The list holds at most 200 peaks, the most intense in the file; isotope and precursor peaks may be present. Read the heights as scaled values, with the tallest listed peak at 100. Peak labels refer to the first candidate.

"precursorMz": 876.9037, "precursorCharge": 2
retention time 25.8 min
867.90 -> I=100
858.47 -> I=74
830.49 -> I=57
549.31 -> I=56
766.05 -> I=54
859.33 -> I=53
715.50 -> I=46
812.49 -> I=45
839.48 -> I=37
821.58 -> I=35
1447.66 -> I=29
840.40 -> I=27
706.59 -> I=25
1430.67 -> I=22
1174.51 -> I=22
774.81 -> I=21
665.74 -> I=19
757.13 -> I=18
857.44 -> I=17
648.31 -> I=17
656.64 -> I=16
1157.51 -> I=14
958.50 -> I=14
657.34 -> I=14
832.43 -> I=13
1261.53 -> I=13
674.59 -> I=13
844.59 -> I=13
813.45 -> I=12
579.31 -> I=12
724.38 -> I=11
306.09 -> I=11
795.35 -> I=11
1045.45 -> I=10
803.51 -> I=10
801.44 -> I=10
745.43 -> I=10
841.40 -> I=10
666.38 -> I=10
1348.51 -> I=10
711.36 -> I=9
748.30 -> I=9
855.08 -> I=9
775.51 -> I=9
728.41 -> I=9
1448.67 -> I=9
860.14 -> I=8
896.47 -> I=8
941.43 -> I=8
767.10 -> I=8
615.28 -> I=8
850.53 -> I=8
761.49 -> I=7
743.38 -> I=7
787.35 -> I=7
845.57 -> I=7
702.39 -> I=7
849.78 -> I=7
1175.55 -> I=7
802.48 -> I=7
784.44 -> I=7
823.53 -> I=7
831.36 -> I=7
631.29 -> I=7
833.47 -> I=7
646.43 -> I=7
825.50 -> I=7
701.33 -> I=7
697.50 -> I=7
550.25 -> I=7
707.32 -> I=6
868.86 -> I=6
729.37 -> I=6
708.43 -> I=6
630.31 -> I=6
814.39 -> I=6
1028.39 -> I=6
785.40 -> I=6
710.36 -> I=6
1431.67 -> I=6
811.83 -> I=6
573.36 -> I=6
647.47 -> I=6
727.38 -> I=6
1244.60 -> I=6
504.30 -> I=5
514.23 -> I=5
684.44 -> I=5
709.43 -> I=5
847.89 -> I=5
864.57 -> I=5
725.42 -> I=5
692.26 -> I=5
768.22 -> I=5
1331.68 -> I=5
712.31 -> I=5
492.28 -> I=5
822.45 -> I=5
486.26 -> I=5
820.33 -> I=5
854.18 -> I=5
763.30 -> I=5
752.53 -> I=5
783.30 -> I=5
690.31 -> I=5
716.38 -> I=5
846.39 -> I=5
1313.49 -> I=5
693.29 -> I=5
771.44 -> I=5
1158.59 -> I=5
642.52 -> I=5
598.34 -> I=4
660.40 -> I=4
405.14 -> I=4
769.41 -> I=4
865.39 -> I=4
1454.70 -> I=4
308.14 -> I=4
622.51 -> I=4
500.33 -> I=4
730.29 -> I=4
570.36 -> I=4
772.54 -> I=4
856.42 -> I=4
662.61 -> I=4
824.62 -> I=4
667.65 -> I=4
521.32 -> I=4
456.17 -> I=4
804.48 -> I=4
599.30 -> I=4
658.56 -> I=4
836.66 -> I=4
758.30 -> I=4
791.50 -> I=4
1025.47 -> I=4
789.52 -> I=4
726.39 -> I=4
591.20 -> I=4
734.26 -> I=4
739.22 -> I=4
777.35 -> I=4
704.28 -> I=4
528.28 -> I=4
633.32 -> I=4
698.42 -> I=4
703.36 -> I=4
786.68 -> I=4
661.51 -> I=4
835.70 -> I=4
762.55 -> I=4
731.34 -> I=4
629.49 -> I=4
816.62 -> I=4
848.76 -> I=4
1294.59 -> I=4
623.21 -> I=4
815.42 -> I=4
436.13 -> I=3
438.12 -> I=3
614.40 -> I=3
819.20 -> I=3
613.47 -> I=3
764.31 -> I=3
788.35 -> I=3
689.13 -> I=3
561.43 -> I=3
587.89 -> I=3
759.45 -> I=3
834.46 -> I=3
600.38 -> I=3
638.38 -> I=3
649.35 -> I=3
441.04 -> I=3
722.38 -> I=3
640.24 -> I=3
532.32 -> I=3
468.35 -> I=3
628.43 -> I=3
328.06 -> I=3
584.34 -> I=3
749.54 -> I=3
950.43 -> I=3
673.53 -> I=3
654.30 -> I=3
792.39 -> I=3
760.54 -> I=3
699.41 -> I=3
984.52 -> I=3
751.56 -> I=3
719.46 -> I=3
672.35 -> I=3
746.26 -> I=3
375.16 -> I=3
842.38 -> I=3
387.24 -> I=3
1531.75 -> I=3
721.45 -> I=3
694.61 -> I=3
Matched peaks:
867.90  prec-H2O++
839.48  b7-H2O+ or b15++
1447.66  b13+
1430.67  b13-NH3+
1174.51  b10+
857.44  b7+
1157.51  b10-NH3+
958.50  b8+
1261.53  b11+
579.31  y6+
724.38  b13++
306.09  y3+
795.35  y8+
1045.45  b9+
1348.51  b12+
711.36  b6-NH3+
728.41  b6+
1448.67  b13+ iso1
896.47  y9+
615.28  b5+
1175.55  b10+ iso1
710.36  b6-H2O+
1431.67  b13-NH3+ iso1
1244.60  b11-NH3+
712.31  b6-NH3+ iso1
492.28  y5+
1158.59  b10-NH3+ iso1
598.34  b5-NH3+
405.14  y4+
1454.70  y13+
1025.47  y10+
1294.59  y12+
Match: QGIC[Carbamidomethyl]RLETSESSVTEG
Estimated probability: 99%
Modifications: carbamidomethylation on C4 | Chemical formula: C69H117N21O30S | Explained intensity: 25% | Bond coverage: 11 of 15 | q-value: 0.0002 | Peptide ends: one end was not made by the enzyme | Order not fixed by the main ion series: Q1-I3, T14-G16

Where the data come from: The fragmentation method was CID, and the measurements were made on Orbitrap Fusion ETD. Expect fragment mass errors of up to 0.5 m/z. Origin: chemical peptide synthesis.